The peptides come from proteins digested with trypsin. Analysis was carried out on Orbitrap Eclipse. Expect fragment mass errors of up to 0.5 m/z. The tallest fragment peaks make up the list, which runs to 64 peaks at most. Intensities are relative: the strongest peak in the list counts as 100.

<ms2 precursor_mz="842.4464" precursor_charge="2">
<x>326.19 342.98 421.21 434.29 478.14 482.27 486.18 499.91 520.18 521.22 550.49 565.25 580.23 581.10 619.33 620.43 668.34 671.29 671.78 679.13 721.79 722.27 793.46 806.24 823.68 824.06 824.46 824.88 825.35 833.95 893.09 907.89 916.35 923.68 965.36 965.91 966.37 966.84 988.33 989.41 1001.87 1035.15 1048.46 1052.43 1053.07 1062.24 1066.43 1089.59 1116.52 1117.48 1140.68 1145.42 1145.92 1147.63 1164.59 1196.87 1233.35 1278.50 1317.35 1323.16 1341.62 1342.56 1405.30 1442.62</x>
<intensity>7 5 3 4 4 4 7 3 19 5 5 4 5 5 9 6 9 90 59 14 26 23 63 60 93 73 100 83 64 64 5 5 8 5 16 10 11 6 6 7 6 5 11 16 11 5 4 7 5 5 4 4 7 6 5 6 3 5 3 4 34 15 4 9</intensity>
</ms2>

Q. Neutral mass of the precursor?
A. 1682.878 Da, where the mass equals 2 times (m/z − 1.00728).

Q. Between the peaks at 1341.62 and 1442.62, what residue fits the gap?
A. The observed gap, 101.00, agrees with the residue mass of threonine (T), 101.05.

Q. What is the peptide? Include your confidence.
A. QLTPQQQQLVNQMK (very strong)

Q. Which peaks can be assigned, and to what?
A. 326.19 -> b(3)-17; 342.98 -> b(3); 520.18 -> y(4); 521.22 -> y(4) isotope; 619.33 -> y(5); 668.34 -> a(6); 671.29 -> y(11)^2; 679.13 -> b(6)-17; 721.79 -> y(12)^2; 806.24 -> b(7)-18; 824.46 -> b(7); 988.33 -> y(8); 1048.46 -> b(9)-17; 1116.52 -> y(9); 1147.63 -> b(10)-17; 1164.59 -> b(10); 1278.50 -> b(11); 1341.62 -> y(11); 1342.56 -> y(11) isotope; 1442.62 -> y(12)

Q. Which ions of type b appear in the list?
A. b3, b7, b10 and b11.

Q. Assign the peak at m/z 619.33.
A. The signal at m/z 619.33 is annotated y(5): the last 5 residues (VNQMK), charge 1+.

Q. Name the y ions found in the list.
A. y4, y5, y8, y9, y11 and y12.

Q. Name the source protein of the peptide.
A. Mediator of RNA polymerase II transcription subunit 15 (GAL11, P19659), residues 161 to 174.